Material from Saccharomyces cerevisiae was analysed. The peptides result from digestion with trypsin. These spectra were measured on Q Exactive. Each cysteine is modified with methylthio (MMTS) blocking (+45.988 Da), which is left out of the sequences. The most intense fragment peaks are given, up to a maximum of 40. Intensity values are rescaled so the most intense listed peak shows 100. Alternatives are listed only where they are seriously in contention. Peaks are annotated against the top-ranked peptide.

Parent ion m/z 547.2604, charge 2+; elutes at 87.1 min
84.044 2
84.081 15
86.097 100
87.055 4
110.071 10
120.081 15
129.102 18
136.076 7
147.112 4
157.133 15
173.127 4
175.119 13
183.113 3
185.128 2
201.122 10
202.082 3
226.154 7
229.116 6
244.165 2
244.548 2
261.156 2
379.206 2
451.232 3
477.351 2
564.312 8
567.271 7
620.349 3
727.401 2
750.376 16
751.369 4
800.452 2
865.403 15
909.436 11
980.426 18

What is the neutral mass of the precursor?
The value is 1092.506 Da, the product of (m/z − 1.00728) and 2.

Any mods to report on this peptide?
Negative.

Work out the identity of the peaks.
y1 175.119
y3 451.232
y4 564.312
y6 750.376
y7 865.403
y8 980.426
b2 229.116
a2 201.122
imm(E-H2O) 84.044
imm(L/I) 86.097
imm(F) 120.081

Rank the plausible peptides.
IDDGELFER
Probability: 0.99
Close rivals: none found

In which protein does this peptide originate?
DNA damage response protein kinase DUN1 (DUN1, P39009), residues 285 to 293.